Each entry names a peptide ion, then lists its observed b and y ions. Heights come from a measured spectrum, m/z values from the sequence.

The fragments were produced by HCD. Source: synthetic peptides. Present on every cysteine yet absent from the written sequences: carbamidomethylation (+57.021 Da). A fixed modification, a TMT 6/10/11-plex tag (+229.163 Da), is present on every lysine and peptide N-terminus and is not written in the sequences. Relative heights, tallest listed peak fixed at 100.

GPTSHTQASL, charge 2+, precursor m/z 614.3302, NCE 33
110.071;5% "imm. H", 132.102;2% "y1+", 219.134;5% "y2+", 287.192;2% "b1+", 290.171;2% "y3+", 355.195;20% "b5++"
405.719;40% "b6++", 418.230;4% "y4+", 469.748;89% "b7++", 485.292;2% "b3+", 505.267;100% "b8++", 519.277;4% "y5+"
548.783;45% "b9++", 572.324;17% "b4+", 656.336;3% "y6+", 709.383;28% "b5+", 810.431;17% "b6+", 938.489;3% "b7+"

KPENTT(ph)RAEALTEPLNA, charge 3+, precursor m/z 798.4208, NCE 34
204.098;84% "y2+", 294.218;31% "b1++", 317.182;8% "y3+", 407.265;14% "b3++", 414.235;65% "y4+", 464.287;4% "b4++"
587.428;63% "b1+", 683.368;18% "b7++", 718.887;5% "b8++", 783.408;19% "b9++", 818.927;16% "b10++", 875.469;32% "b11++"
925.992;8% "b12++", 990.514;100% "b13++", 1039.040;8% "b14++", 1095.582;14% "b15++"

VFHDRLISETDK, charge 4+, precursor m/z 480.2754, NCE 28
246.155;7% "y2++", 296.679;12% "y3++", 307.187;4% "b3++", 329.239;3% "b1+", 333.198;4% "b6+++", 364.700;2% "b4++"
370.892;8% "b7+++", 376.276;65% "y1+", 399.903;16% "b8+++", 442.751;6% "b5++", 442.917;29% "b9+++", 461.258;10% "y6++"
476.600;14% "b10+++", 491.303;84% "y2+", 499.293;11% "b6++", 514.942;9% "b11+++", 555.835;30% "b7++", 592.350;32% "y3+"
599.351;31% "b8++", 653.364;5% "y9++", 663.872;100% "b9++", 714.396;8% "b10++", 721.393;2% "y4+", 728.393;2% "b4+"
808.425;1% "y5+"

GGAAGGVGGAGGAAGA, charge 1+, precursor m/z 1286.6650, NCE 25
287.192;4% "b1+", 344.213;4% "b2+", 415.250;15% "b3+", 486.287;34% "b4+", 531.252;2% "y8+", 543.309;16% "b5+"
588.274;8% "y9+", 600.330;26% "b6+", 687.342;5% "y10+", 699.399;100% "b7+", 744.363;4% "y11+", 756.420;34% "b8+"
801.385;14% "y12+", 813.442;31% "b9+", 872.422;12% "y13+", 884.479;70% "b10+", 941.500;27% "b11+", 998.522;27% "b12+"
1000.481;8% "y15+", 1069.559;72% "b13+", 1140.596;92% "b14+", 1197.617;40% "b15+"

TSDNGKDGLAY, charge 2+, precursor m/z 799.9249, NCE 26
331.218;4% "b1+", 418.250;2% "b2+", 531.303;7% "b6++", 533.277;29% "b3+", 588.817;100% "b7++", 617.327;8% "b8++"
647.320;3% "b4+", 673.869;42% "b9++", 709.388;64% "b10++", 952.530;3% "y7+", 1066.573;30% "y8+", 1181.600;3% "y9+"
1268.632;10% "y10+"

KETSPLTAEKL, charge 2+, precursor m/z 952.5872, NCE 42
489.360;87% "y2+", 557.847;9% "b6++", 587.428;100% "b1+", 608.371;10% "b7++", 618.402;40% "y3+", 643.890;6% "b8++"
689.440;45% "y4+", 708.411;6% "b9++", 716.471;78% "b2+", 790.487;34% "y5+", 817.518;45% "b3+", 887.040;12% "b10++"
903.571;7% "y6+", 904.550;58% "b4+", 1000.624;40% "y7+", 1001.603;24% "b5+", 1087.656;24% "y8+", 1114.687;25% "b6+"
1188.704;12% "y9+", 1215.735;17% "b7+", 1286.772;16% "b8+", 1317.746;6% "y10+", 1415.815;16% "b9+"

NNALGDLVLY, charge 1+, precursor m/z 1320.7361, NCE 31
344.213;7% "b1+", 458.256;12% "b2+", 529.293;28% "b3+", 642.377;27% "b4+", 699.399;10% "b5+", 814.426;100% "b6+"
927.510;61% "b7+", 1026.578;62% "b8+", 1139.662;25% "b9+"

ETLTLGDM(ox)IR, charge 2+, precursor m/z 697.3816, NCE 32
175.119;52% "y1+", 288.203;12% "y2+", 359.213;43% "b1+", 435.238;30% "y3+", 460.260;22% "b2+", 573.345;29% "b3+"
607.287;7% "y5+", 674.392;54% "b4+", 720.371;5% "y6+", 787.476;31% "b5+", 821.419;9% "y7+", 844.498;16% "b6+"
934.503;6% "y8+", 959.525;100% "b7+", 1035.550;12% "y9+", 1106.560;12% "b8+", 1219.644;6% "b9+"

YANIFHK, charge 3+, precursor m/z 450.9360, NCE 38
257.171;45% "y2++", 330.705;5% "y3++", 376.276;69% "y1+", 393.234;16% "b1+", 464.271;29% "b2+", 513.335;54% "y2+"
578.314;100% "b3+", 660.403;12% "y3+", 691.398;24% "b4+", 838.466;5% "b5+"

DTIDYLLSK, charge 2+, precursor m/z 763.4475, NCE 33
345.197;38% "b1+", 376.276;30% "y1+", 446.245;26% "b2+", 463.308;49% "y2+", 559.329;21% "b3+", 576.392;38% "y3+"
674.356;100% "b4+", 689.476;23% "y4+", 837.419;24% "b5+", 852.539;62% "y5+", 950.503;31% "b6+", 967.566;23% "y6+"
1063.587;20% "b7+", 1080.650;10% "y7+", 1150.619;6% "b8+", 1181.698;14% "y8+"